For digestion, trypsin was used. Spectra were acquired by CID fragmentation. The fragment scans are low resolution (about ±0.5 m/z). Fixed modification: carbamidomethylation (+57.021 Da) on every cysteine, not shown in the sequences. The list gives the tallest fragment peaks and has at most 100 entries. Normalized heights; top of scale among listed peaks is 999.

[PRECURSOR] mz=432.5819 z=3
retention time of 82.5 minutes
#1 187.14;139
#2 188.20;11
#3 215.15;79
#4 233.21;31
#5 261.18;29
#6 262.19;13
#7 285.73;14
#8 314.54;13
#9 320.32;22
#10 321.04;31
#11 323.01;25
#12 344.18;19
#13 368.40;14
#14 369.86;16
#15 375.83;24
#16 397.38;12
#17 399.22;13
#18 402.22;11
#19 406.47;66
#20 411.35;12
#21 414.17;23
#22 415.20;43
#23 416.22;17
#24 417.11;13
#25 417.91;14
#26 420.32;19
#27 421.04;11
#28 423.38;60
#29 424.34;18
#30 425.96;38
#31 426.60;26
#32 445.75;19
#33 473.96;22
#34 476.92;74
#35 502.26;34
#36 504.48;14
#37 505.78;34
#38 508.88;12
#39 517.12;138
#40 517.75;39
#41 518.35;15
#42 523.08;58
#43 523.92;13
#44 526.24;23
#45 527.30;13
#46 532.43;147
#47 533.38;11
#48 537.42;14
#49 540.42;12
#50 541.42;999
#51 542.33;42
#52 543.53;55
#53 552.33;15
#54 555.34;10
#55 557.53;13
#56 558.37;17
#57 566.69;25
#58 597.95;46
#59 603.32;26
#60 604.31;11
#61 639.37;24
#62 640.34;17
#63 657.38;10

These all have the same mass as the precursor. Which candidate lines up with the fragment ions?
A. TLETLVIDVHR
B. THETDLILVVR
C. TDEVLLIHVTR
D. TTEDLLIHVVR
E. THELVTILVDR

It's A: TLETLVIDVHR.

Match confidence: near certain, 99%
Interpreted peaks: {"y4": 526.24, "y8^2": 476.92, "y9^2": 541.42, "y10^2": 597.95, "b2": 215.15, "y9-H2O^2": 532.43, "a2": 187.14}